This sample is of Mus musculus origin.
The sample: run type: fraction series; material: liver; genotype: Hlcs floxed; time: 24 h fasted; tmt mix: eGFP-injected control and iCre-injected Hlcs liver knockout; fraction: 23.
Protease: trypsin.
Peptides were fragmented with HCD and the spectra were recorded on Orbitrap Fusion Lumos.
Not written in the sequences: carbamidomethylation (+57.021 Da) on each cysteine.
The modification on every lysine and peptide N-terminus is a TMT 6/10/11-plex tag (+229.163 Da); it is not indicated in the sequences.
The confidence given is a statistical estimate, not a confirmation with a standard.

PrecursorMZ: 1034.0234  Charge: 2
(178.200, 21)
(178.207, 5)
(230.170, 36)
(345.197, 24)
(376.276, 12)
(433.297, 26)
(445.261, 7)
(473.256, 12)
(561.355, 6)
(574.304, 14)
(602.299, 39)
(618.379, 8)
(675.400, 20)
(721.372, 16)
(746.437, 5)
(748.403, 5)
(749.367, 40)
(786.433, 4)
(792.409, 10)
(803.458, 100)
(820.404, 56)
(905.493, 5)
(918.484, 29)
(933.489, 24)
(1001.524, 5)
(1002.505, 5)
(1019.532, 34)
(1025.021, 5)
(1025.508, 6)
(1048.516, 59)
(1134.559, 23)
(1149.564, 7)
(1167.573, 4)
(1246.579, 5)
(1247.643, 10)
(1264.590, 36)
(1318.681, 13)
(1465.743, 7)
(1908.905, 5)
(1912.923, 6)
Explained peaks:
230.170: whole tag
345.197: b1
376.276: y1
433.297: y2
445.261: a2
473.256: b2
561.355: y3
574.304: a3
602.299: b3
618.379: y4
675.400: y5
721.372: a4
746.437: y6
749.367: b4
786.433: y7-NH3
792.409: a5
803.458: y7
820.404: b5
905.493: a6
918.484: y8
933.489: b6
1001.524: y9-H2O
1002.505: y9-NH3
1019.532: y9
1025.021: p-H2O 2+
1025.508: p-NH3 2+
1048.516: b7
1134.559: y10
1149.564: b8
1246.579: b9-H2O
1247.643: y11
1264.590: b9
1318.681: y12
1465.743: y13
Suggested sequence: DQEFAIDTN(deam)GAGGQGK, 0.99
Modifications: deamidation on N9 | Elemental formula: C82[13C]8H141N21[15N]2O32 | Monoisotopic mass: 2066.0322 Da | Bond coverage: 15 of 15 | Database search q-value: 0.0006 | Protein's organism: Mus musculus | Residues the ladder does not order: none